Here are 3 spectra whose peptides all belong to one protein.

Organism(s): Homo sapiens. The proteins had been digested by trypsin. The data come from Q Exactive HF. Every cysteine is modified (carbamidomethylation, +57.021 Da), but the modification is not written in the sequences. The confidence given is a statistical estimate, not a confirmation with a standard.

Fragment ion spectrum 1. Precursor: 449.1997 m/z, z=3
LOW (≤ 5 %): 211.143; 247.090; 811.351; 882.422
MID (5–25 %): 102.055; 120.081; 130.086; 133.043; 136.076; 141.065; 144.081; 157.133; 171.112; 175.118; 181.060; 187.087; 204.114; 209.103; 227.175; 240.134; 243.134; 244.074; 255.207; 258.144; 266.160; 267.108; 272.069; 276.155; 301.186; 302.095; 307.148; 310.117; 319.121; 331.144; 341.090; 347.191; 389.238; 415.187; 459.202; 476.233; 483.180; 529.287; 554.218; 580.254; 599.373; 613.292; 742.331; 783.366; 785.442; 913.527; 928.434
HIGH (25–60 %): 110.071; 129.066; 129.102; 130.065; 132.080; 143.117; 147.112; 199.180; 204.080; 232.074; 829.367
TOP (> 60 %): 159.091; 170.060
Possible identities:
1. WCAVSEHEAT[+27.9949]K - 0.90
Annotated peaks:
159.091: W immonium
129.102: y1-H2O
829.367: y7
110.071: H immonium
147.112: y1
130.086: y1-NH3
133.043: C(cam) immonium
258.144: y2-H2O
102.055: E immonium
928.434: y8
476.233: y4
331.144: int. CAV
613.292: y5
347.191: y3
276.155: y2
483.180: int. SEHE
415.187: y7++
742.331: y6
307.148: y5++
580.254: y10++
319.121: a2
459.202: y4-NH3
811.351: y7-H2O

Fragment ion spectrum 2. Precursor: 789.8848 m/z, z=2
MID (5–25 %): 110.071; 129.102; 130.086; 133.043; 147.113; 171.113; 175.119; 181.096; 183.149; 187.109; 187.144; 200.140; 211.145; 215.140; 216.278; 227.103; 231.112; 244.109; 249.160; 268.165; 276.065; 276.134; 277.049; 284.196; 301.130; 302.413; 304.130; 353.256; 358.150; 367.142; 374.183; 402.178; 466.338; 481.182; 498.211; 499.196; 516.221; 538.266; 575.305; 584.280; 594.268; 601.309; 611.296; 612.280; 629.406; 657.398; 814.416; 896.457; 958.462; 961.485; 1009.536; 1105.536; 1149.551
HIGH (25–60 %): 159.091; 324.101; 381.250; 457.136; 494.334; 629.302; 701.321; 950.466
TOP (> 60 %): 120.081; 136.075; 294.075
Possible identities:
1. SAGWNIPIGLLYCD - 0.99
Annotated peaks:
294.075: y2
136.075: Y immonium
950.466: y8
381.250: int. IPIG
159.091: W immonium
494.334: int. PIGLL
629.302: b6
457.136: y3
133.043: C(cam) immonium
268.165: int. PIG
612.280: b6-NH3
284.196: int. IGL
657.398: int. PIGLLY
276.065: y2-H2O
611.296: b6-H2O
516.221: b5
499.196: b5-NH3
601.309: a6
1009.536: b10
358.150: int. GWN
374.183: a4
896.457: b9
498.211: b5-H2O
402.178: b4

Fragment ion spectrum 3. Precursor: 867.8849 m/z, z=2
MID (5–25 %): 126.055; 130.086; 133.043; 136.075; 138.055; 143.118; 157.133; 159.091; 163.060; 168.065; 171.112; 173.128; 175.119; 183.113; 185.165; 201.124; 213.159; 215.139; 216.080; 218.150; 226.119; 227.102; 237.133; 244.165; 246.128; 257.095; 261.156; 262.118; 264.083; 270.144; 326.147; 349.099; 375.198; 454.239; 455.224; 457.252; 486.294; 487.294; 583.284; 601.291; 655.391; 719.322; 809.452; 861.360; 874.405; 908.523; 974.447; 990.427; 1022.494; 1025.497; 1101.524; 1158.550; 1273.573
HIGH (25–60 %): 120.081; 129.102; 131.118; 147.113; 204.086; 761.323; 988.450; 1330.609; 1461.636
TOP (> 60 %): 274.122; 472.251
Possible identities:
1. LCMGS[+27.9949]GLNLCEPNNK - 0.90
Annotated peaks:
472.251: y4
274.122: b2
129.102: y1-H2O
1330.609: y12
988.450: y8
1461.636: y13
147.113: y1
761.323: y6
246.128: a2
455.224: y4-NH3
130.086: y1-NH3
874.405: y7
583.284: y5-H2O
601.291: y5
261.156: y2
133.043: C(cam) immonium
1158.550: y10
1273.573: y11
375.198: y3
349.099: int. CMG
454.239: y4-H2O
1101.524: y9
143.118: int. GL-CO
326.147: int. PNN
171.112: int. GL
974.447: b9
227.102: int. EP
861.360: b8

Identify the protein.
Serotransferrin (TF, P02787).

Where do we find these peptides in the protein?
WCAVSEHEATK (27-37), SAGWNIPIGLLYCD (144-157), LCMGSGLNLCEPNNK (516-530).

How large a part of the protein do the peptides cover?
Of 698 residues, they cover 40 (6%).